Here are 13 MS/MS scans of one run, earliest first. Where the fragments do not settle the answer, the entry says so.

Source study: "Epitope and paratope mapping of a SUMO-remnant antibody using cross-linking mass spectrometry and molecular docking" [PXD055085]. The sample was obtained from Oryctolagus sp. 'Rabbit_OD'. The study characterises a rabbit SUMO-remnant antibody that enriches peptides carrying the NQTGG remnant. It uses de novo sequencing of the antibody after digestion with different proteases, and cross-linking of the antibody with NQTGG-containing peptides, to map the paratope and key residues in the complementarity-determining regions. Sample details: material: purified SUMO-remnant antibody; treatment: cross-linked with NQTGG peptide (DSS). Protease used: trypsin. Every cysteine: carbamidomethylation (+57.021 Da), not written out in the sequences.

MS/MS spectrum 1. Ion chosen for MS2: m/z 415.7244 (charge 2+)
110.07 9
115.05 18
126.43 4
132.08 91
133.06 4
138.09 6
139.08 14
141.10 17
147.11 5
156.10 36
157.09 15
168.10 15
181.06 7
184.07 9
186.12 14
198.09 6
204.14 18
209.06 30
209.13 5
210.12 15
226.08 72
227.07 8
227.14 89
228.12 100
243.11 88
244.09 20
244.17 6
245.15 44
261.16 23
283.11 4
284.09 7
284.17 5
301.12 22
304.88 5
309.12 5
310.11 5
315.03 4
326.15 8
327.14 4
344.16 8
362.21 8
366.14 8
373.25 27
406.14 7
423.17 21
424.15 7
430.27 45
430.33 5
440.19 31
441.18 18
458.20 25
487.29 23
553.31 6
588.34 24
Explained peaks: no assignments
Best candidate: no confident match

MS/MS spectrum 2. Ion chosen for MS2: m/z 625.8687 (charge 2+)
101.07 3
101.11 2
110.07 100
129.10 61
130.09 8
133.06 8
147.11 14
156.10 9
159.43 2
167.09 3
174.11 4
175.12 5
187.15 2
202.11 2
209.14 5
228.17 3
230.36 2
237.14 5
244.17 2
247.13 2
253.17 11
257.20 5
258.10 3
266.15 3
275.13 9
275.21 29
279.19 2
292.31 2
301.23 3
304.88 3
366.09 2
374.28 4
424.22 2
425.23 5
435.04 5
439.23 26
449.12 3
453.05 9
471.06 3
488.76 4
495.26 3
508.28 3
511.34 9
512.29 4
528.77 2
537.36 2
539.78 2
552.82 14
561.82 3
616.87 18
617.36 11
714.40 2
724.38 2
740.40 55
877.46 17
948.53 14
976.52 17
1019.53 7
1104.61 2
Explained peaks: 147.11 y1 +K; 275.21 y2 +K; 374.28 y3 +V; 511.34 y4 +H; 512.29 b4; 740.40 b6 +ID; 877.46 b7 +H; 439.23 b7^2; 976.52 b8 +V; 488.76 b8^2; 1104.61 b9 +K; 552.82 b9^2; 129.10 y1-H2O; 130.09 y1-NH3; 257.20 y2-H2O; 279.19 b2-NH3; 495.26 b4-NH3; 616.87 p-H2O^2; 617.36 p-NH3^2; 209.14 int(HV-CO); 228.17 int(VK); 237.14 int(HV); 101.11 imm. K; 110.07 imm. H
Best candidate: [Delta:H(2)C(2)]-LRSEIDHVKK
Reliability: 80%
Could also be: another sequence or form (prob. 20%)

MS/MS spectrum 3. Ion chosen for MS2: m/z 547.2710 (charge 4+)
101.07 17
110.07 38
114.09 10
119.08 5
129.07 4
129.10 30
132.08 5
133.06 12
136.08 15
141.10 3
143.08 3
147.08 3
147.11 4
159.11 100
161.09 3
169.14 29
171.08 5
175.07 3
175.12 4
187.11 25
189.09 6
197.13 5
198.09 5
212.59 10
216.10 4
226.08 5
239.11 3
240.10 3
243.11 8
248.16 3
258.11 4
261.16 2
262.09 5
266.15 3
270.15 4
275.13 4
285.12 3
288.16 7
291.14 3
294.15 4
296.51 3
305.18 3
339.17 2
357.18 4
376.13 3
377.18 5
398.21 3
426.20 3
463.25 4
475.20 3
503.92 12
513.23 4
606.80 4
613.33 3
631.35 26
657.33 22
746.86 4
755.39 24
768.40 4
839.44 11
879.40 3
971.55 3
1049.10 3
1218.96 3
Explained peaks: 147.11 y1 +K; 248.16 y2 +T; 463.25 y4 +TN; 631.35 y6 +PA; 768.40 y7 +H; 839.44 y8 +A; 606.80 y11^2 +CNV; 657.33 y12^2 +T; 755.39 y14^2 +PV; 503.92 y14^3; 187.11 b2 +SV; 288.16 b3 +T; 129.10 y1-H2O; 613.33 y6-H2O; 746.86 y14-NH3^2; 270.15 b3-H2O; 357.18 b4-H2O; 159.11 a2; 147.08 int(SS-CO); 161.09 int(TS-CO); 169.14 int(PV-CO); 171.08 int(TS-H2O); 175.07 int(SS); 189.09 int(TS); 197.13 int(PV); 198.09 int(SQ-H2O); 216.10 int(SQ); 262.09 int(TC); 376.13 int(TCN); 475.20 int(VTCN); 101.07 imm. Q; 110.07 imm. H
Best candidate: SVTSSSQPVTCNVAHPATNTK
Reliability: 99%
Formula: C89H148N28O34S
Monoisotopic mass: 2185.0433 Da
Explained intensity: 74%
Termini: one end was not made by the enzyme

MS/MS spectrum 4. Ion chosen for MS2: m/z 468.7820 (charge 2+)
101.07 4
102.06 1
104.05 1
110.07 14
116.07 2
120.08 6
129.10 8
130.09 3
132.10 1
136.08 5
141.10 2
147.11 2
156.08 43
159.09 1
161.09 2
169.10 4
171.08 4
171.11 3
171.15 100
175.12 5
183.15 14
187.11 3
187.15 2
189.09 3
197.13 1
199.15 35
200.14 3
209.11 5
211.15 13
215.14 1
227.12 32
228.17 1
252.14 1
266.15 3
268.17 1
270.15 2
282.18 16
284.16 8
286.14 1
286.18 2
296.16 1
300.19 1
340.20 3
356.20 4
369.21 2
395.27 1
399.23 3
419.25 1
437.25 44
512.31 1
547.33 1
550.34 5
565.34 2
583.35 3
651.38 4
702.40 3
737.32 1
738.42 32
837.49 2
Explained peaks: 156.08 y1 +H; 227.12 y2 +A; 340.20 y3 +I; 437.25 y4 +P; 550.34 y5 +L; 651.38 y6 +T; 738.42 y7 +S; 837.49 y8 +V; 419.25 y8^2; 199.15 b2 +VV; 286.18 b3 +S; 209.11 y2-H2O; 268.17 b3-H2O; 369.21 b4-H2O; 171.15 a2; 161.09 int(ST-CO); 169.10 int(VS-H2O); 171.08 int(ST-H2O); 183.15 int(LP-CO); 187.11 int(VS); 187.15 int(TL-CO); 189.09 int(ST); 197.13 int(TL-H2O); 211.15 int(LP); 215.14 int(TL); 282.18 int(PIA); 395.27 int(LPIA); 399.23 int(STLP); 110.07 imm. H
Best candidate: VVSTLPIAH
Reliability: 99%
Formula: C43H73N11O12
Monoisotopic mass: 935.5440 Da
Explained intensity: 83%
Protein: Immunoglobulin heavy constant mu (IGHM, G1THZ6)
Termini: one end was not made by the enzyme

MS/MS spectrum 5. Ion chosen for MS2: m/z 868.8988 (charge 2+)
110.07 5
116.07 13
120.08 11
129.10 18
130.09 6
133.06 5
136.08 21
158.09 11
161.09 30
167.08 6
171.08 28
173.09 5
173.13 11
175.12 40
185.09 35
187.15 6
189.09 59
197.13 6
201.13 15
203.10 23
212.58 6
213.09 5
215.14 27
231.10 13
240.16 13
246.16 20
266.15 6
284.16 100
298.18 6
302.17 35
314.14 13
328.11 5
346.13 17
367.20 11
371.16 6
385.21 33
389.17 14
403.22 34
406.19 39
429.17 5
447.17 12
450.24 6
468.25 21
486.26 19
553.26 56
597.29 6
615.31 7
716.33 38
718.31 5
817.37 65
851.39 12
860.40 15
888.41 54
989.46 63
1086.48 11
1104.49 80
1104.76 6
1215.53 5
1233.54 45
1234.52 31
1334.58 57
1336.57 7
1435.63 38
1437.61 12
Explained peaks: 175.12 y1 +R; 246.16 y2 +A; 406.19 y3 +C; 553.26 y4 +F; 716.33 y5 +Y; 817.37 y6 +T; 888.41 y7 +A; 989.46 y8 +T; 1104.49 y9 +D; 1233.54 y10 +E; 1334.58 y11 +T; 1435.63 y12 +T; 718.31 y12^2; 189.09 b2 +TS; 302.17 b3 +L; 403.22 b4 +T; 158.09 y1-NH3; 389.17 y3-NH3; 1086.48 y9-H2O; 1215.53 y10-H2O; 171.08 b2-H2O; 284.16 b3-H2O; 385.21 b4-H2O; 486.26 b5-H2O; 615.31 b6-H2O; 161.09 a2; 173.09 int(TA); 173.13 int(SL-CO); 185.09 int(TT-H2O); 187.15 int(LT-CO); 197.13 int(LT-H2O); 201.13 int(SL); 203.10 int(TT); 213.09 int(TE-H2O); 215.14 int(LT); 231.10 int(TE); 328.11 int(TED-H2O); 346.13 int(TED); 447.17 int(TTED); 120.08 imm. F; 136.08 imm. Y
Best candidate: TSLTTEDTATYFCAR
Reliability: 99%
Formula: C73H113N19O28S
Monoisotopic mass: 1735.7723 Da
Explained intensity: 84%
Termini: one end was not made by the enzyme

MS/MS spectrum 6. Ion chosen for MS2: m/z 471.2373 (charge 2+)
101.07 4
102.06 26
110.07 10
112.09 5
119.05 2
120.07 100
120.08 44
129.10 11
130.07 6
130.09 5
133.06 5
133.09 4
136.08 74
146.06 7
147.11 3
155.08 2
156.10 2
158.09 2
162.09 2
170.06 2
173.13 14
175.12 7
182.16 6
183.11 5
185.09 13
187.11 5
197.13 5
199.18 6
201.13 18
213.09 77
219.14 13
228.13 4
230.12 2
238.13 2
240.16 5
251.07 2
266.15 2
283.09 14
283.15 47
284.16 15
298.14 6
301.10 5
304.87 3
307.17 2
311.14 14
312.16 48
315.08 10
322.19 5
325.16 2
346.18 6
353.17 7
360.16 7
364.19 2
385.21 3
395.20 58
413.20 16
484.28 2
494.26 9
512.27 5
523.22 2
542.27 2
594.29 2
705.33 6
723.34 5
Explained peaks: 120.07 y1 +T; 219.14 y2 +V; 311.14 b2 +YF; 523.22 b4 +PD; 723.34 b6 +VT; 102.06 y1-H2O; 201.13 y2-H2O; 705.33 b6-H2O; 283.15 a2; 185.09 int(PD-CO); 213.09 int(PD); 312.16 int(PDV); 360.16 int(FPD); 413.20 int(PDVT); 512.27 int(PDVTV); 120.08 imm. F; 136.08 imm. Y
Best candidate: YFPDVTVT
Reliability: 95%
Formula: C45H64N8O14
Monoisotopic mass: 940.4542 Da
Explained intensity: 64%
Termini: one end was not made by the enzyme

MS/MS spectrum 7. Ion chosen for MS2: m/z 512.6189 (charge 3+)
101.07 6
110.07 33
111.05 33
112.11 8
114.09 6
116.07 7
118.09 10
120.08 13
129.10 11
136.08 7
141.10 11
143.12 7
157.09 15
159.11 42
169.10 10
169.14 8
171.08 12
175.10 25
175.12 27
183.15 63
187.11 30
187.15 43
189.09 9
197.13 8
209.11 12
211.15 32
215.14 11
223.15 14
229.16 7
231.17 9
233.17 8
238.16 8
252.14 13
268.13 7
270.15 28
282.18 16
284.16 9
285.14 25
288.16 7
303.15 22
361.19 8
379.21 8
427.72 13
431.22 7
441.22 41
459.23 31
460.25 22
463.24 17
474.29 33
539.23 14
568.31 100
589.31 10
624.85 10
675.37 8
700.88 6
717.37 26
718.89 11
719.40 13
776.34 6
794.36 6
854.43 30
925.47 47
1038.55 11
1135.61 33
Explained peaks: 175.12 y1 +R; 474.29 y3 +WL; 589.31 y4 +D; 717.37 y5 +Q; 854.43 y6 +H; 427.72 y6^2; 925.47 y7 +A; 463.24 y7^2; 1038.55 y8 +I; 1135.61 y9 +P; 568.31 y9^2; 624.85 y10^2 +L; 675.37 y11^2 +T; 718.89 y12^2 +S; 187.11 b2 +VS; 288.16 b3 +T; 169.10 b2-H2O; 270.15 b3-H2O; 159.11 a2; 171.08 int(ST-H2O); 183.15 int(LP-CO); 187.15 int(TL-CO); 189.09 int(ST); 197.13 int(TL-H2O); 209.11 int(AH); 211.15 int(LP); 215.14 int(TL); 282.18 int(PIA); 101.07 imm. Q; 110.07 imm. H; 719.40 y12^2+i
Best candidate: VSTLPIAHQDWLR
Reliability: 99%
Formula: C70H110N20O19
Monoisotopic mass: 1534.8256 Da
Explained intensity: 63%
Protein: Immunoglobulin heavy constant mu (IGHM, G1THZ6)
Termini: one end was not made by the enzyme

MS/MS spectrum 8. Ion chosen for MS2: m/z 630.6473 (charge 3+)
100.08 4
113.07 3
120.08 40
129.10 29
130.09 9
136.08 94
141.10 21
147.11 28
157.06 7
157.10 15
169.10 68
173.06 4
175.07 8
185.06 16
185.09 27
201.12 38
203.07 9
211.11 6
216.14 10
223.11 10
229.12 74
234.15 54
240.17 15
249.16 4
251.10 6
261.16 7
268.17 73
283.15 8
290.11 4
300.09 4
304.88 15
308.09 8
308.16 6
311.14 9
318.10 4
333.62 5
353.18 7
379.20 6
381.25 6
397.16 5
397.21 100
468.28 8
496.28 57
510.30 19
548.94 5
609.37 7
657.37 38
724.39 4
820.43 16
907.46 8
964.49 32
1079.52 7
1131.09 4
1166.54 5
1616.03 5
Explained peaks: 147.11 y1 +K; 234.15 y2 +S; 510.30 y4 +LY; 657.37 y5 +F; 820.43 y6 +Y; 907.46 y7 +S; 964.49 y8 +G; 1079.52 y9 +D; 1166.54 y10 +S; 229.12 b2 +[Delta:H(2)C(2)]-TT; 397.21 b4 +PA; 496.28 b5 +V; 609.37 b6 +L; 724.39 b7 +D; 129.10 y1-H2O; 130.09 y1-NH3; 216.14 y2-H2O; 211.11 b2-H2O; 308.16 b3-H2O; 379.20 b4-H2O; 100.08 a1; 201.12 a2; 468.28 a5; 141.10 int(PA-CO); 169.10 int(PA); 173.06 int(DG); 175.07 int(DS-CO); 185.06 int(DS-H2O); 203.07 int(DS); 223.11 int(SY-CO); 251.10 int(SY); 261.16 int(FL); 268.17 int(PAV); 283.15 int(YF-CO); 300.09 int(DSD-H2O); 311.14 int(YF); 318.10 int(DSD); 381.25 int(PAVL); 120.08 imm. F; 136.08 imm. Y
Best candidate: [Delta:H(2)C(2)]-TTPAVLDSDGSYFLYSK
Reliability: 85%
Could also be: another sequence or form (prob. 15%)
Monoisotopic mass: 1888.9095 Da
Explained intensity: 88%
Protein: Immunoglobulin heavy constant mu (IGHM, G1THZ6)

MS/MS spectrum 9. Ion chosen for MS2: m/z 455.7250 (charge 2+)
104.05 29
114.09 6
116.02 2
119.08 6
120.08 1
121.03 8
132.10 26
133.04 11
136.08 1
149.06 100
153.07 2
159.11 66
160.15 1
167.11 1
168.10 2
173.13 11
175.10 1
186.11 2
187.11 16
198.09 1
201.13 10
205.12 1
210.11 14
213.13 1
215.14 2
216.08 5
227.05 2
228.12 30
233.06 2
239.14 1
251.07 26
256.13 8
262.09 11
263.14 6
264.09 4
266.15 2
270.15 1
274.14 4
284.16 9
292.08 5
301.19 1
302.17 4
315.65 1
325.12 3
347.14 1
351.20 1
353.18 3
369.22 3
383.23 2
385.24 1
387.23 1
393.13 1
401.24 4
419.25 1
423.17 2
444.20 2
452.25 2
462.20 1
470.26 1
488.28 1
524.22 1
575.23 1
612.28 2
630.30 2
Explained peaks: 132.10 y1 +I; 263.14 y2 +M; 423.17 y3 +C; 524.22 y4 +T; 187.11 b2 +SV; 274.14 b3 +S; 387.23 b4 +L; 488.28 b5 +T; 114.09 y1-H2O; 256.13 b3-H2O; 369.22 b4-H2O; 470.26 b5-H2O; 630.30 b6-H2O; 159.11 a2; 284.16 int(SLT-H2O); 302.17 int(SLT); 393.13 int(TCM); 462.20 int(SLTC); 104.05 imm. M; 133.04 imm. C(cam)
Best candidate: SVSLTCMI
Reliability: 99%
Formula: C37H67N9O13S2
Monoisotopic mass: 909.4300 Da
Explained intensity: 41%
Termini: one end was not made by the enzyme

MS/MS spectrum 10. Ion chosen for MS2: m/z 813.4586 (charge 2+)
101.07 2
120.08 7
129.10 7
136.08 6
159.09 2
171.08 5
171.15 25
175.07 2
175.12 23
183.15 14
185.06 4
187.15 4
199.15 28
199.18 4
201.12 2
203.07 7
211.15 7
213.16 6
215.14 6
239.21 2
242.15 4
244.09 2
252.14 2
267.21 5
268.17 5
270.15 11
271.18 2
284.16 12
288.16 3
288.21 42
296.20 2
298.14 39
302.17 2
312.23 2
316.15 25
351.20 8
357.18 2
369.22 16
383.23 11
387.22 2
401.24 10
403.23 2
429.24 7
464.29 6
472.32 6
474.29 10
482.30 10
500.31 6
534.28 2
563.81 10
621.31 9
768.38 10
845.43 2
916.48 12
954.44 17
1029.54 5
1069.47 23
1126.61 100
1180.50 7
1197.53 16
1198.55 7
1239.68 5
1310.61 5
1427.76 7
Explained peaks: 175.12 y1 +R; 288.21 y2 +L; 474.29 y3 +W; 845.43 y6 +QQD; 916.48 y7 +A; 1029.54 y8 +I; 1126.61 y9 +P; 563.81 y9^2; 1239.68 y10 +L; 1427.76 y12 +ST; 199.15 b2 +VV; 387.22 b4 +ST; 500.31 b5 +L; 271.18 y2-NH3; 268.17 b3-H2O; 369.22 b4-H2O; 482.30 b5-H2O; 171.15 a2; 472.32 a5; 183.15 int(LP-CO); 187.15 int(TL-CO); 211.15 int(LP); 215.14 int(TL); 244.09 int(QD); 284.16 int(STL-H2O); 302.17 int(STL); 401.24 int(VSTL); 101.07 imm. Q; 159.09 imm. W
Best candidate: VVSTLPIAQQDWLR
Reliability: 75%
Could also be: another sequence or form (prob. 25%)

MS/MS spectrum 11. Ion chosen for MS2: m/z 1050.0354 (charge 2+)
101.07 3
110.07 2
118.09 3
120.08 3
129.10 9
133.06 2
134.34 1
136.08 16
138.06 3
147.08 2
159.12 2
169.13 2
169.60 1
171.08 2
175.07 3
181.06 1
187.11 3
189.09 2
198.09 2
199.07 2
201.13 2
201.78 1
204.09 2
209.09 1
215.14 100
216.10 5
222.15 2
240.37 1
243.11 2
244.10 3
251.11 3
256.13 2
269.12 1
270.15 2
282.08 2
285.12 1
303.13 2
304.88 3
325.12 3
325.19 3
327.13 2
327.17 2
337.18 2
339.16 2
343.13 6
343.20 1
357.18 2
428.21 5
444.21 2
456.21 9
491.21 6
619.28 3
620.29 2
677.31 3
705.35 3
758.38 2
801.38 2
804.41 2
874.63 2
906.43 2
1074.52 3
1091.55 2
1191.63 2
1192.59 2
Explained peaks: 118.09 y1 +V; 215.14 y2 +P; 343.20 y3 +Q; 705.35 y7; 804.41 y8 +V; 216.10 b2 +QS; 303.13 b3 +S; 325.19 y3-H2O; 198.09 b2-H2O; 199.07 b2-NH3; 285.12 b3-H2O; 343.13 b4-NH3; 456.21 b5-NH3; 619.28 b6-NH3; 906.43 b9-NH3; 1091.55 b11-H2O; 101.07 a1; 147.08 int(SS-CO); 159.12 int(SV-CO); 171.08 int(TS-H2O); 175.07 int(SS); 187.11 int(SV); 189.09 int(TS); 201.13 int(SL); 251.11 int(YS); 136.08 imm. Y
Best candidate: QSSGLYSLSSVVSVTSSSQPV
Reliability: 90%
Formula: C89H147N23O35
Monoisotopic mass: 2098.0430 Da
Explained intensity: 68%
Termini: one end was not made by the enzyme

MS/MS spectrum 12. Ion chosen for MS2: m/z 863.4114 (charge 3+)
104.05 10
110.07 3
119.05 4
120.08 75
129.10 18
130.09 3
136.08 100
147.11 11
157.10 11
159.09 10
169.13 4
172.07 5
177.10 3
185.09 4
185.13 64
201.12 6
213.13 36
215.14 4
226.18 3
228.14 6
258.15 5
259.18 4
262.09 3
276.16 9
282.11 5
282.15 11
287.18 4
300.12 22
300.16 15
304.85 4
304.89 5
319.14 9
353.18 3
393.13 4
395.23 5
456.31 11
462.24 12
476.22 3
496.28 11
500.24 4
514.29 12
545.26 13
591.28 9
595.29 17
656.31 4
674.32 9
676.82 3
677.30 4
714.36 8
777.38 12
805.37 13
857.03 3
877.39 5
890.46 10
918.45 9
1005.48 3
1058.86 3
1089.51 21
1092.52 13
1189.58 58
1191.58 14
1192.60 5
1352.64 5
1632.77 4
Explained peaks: 147.11 y1 +K; 276.16 y2 +E; 462.24 y3 +W; 591.28 y4 +E; 777.38 y6 +SV; 890.46 y7 +I; 1005.48 y8 +D; 1092.52 y9 +S; 1189.58 y10 +P; 595.29 y10^2; 1352.64 y11 +Y; 676.82 y11^2; 213.13 b2 +[Delta:H(2)C(2)]-SV; 300.16 b3 +S; 514.29 b5 +LT; 674.32 b6 +C; 805.37 b7 +M; 918.45 b8 +I; 1089.51 b10 +NG; 129.10 y1-H2O; 130.09 y1-NH3; 258.15 y2-H2O; 282.15 b3-H2O; 395.23 b4-H2O; 496.28 b5-H2O; 656.31 b6-H2O; 185.13 a2; 157.10 int(PS-CO); 172.07 int(NG); 185.09 int(PS); 201.12 int(SL); 215.14 int(LT); 228.14 int(IN); 262.09 int(TC); 282.11 int(PSD-H2O); 300.12 int(PSD); 319.14 int(NGF); 393.13 int(TCM); 104.05 imm. M; 120.08 imm. F; 136.08 imm. Y; 159.09 imm. W
Best candidate: [Delta:H(2)C(2)]-SVSLTCMINGFYPSDISVEWEK
Reliability: 85%
Could also be: another sequence or form (prob. 15%)
Monoisotopic mass: 2587.1975 Da
Explained intensity: 86%

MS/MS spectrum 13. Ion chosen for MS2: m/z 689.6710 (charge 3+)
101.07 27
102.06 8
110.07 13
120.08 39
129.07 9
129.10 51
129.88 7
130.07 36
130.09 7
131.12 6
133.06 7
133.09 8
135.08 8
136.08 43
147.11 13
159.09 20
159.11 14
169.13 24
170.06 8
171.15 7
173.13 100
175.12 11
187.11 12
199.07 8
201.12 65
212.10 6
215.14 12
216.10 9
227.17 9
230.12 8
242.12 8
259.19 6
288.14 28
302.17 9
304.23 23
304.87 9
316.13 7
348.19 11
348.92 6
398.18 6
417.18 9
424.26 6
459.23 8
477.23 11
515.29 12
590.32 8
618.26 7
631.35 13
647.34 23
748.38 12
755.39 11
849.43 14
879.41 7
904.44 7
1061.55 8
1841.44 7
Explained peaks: 147.11 y1 +K; 348.19 y3 +NS; 477.23 y4 +E; 590.32 y5 +I; 647.34 y6 +G; 748.38 y7 +T; 849.43 y8 +T; 201.12 b2 +TV; 302.17 b3 +T; 129.10 y1-H2O; 130.09 y1-NH3; 459.23 y4-H2O; 230.12 y4-H2O^2; 173.13 a2; 417.18 int(TWE); 101.07 imm. Q; 102.06 imm. E; 159.09 imm. W
Best candidate: TVTWEVDGTTQTTGIENSK
Reliability: 99%
Formula: C87H139N23O35
Monoisotopic mass: 2065.9804 Da
Explained intensity: 46%
Termini: one end was not made by the enzyme